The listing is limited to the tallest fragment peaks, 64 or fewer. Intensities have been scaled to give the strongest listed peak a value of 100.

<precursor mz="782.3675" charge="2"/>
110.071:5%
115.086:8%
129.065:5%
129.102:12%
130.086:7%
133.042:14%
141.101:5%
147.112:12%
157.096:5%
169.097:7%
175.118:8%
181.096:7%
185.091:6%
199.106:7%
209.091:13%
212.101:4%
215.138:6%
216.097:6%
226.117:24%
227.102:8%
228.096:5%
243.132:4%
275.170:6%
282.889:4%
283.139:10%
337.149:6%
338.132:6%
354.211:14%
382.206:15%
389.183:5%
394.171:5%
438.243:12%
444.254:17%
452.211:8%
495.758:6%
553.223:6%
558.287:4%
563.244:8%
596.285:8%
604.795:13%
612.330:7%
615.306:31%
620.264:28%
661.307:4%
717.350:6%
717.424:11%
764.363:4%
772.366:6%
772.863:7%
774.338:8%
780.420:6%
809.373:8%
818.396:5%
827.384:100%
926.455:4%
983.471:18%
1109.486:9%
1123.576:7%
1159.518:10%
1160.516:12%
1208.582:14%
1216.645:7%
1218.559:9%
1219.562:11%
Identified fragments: y1 = 147.112 | y3 = 275.170 | y6 = 558.287 | y7 = 615.306 | y9 = 827.384 | y10 = 926.455 | y11 = 983.471 | y13 = 1208.582 | y13 2+ = 604.795 | b2 = 227.102 | b12 = 1160.516 | y1-H2O = 129.102 | y1-NH3 = 130.086 | y9-H2O = 809.373 | y13-NH3 2+ = 596.285 | b2-H2O = 209.091 | b3-H2O = 338.132 | b5-H2O = 563.244 | b6-H2O = 620.264 | a2 = 199.106 | int(GA) = 129.065 | int(GV) = 157.096 | int(GPG) = 212.101 | int(PQ) = 226.117 | int(PQG) = 283.139 | int(PQGV) = 382.206 | int(PEPQ) = 452.211 | int(PDGPGE) = 553.223
First choice: EPEPQGVPDGPGEGAK
Probability: 99%
Alternatives: none close
Monoisotopic mass: 1562.7213 Da
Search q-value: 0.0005
Source protein: Polypeptide N-acetylgalactosaminyltransferase (GALNT7, A0A671V8W3)
Residues the ladder does not order: E1-P2, P4-Q5, P8-D9, P11-G12, G14-A15

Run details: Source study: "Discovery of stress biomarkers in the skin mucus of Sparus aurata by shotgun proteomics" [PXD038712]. The sample is from Sparus aurata. Conditions of this sample: material: skin mucus; treatment: hypoxia. Cleaved with trypsin. Data were collected on Q Exactive.